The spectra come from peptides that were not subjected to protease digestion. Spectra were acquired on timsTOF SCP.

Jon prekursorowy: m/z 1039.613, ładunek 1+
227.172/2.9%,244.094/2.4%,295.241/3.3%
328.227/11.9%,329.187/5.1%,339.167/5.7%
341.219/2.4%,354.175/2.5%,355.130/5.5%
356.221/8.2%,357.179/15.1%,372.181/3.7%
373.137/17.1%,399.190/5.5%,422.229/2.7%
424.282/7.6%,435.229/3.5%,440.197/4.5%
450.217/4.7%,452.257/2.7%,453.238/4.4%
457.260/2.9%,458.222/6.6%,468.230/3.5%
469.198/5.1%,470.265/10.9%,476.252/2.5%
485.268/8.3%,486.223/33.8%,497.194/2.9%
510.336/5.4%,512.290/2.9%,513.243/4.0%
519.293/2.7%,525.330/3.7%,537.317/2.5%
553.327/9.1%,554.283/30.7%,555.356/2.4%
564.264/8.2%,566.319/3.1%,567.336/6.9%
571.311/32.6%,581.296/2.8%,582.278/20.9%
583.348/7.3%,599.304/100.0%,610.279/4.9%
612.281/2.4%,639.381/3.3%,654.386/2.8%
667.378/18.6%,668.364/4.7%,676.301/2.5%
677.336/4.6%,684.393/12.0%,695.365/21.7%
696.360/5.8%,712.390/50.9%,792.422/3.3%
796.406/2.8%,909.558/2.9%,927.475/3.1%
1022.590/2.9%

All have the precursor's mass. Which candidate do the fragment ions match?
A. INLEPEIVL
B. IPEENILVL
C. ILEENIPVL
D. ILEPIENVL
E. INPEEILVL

Answer: C
Ion types: b and y; matched: 4 for A, 1 for B, 8 for C, 3 for D and 1 for E.

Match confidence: 99%
Fragment annotation:
227.172,b2
244.094,internal EN
328.227,y3
339.167,internal ENI-H2O
355.130,internal EEN-H2O
356.221,b3
357.179,internal ENI
372.181,internal LEE
373.137,internal EEN
485.268,b4
486.223,internal LEEN
555.356,y5
571.311,a5
581.296,b5-H2O
582.278,b5-NH3
599.304,b5
667.378,y6-NH3
684.393,y6
695.365,b6-NH3
696.360,b6-NH3 13C
712.390,b6
792.422,b7-NH3
796.406,y7-NH3
1022.590,precursor-NH3